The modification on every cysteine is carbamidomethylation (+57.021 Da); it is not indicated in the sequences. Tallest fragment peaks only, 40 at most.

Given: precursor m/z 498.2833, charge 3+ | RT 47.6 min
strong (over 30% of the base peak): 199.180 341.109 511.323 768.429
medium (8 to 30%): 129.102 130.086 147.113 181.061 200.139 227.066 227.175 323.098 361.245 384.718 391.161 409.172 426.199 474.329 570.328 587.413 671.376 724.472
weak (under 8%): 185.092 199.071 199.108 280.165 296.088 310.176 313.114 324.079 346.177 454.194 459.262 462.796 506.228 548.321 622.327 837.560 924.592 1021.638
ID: EN(deam)NLPSLHLITIK
Match confidence: 0.75
Next best: ENN(deam)LPSLHLITIK - 0.25
Source protein: Protocadherin-12 (PCDH12, Q9NPG4)
Species: Homo sapiens
Interpreted peaks, assuming the first:
129.10 y1-H2O
130.09 y1-NH3
147.11 y1
185.09 int. PS
199.18 int. LI-CO
227.07 b2-H2O
227.18 int. LI
341.11 b3-H2O
361.25 y3
454.19 b4-H2O
462.80 y8++
474.33 y4
511.32 y9++
548.32 int. PSLHL
587.41 y5
724.47 y6
837.56 y7
924.59 y8
1021.64 y9

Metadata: The sample was taken from Homo sapiens. Protease for the digest: trypsin. The technique used to fragment the peptides was HCD.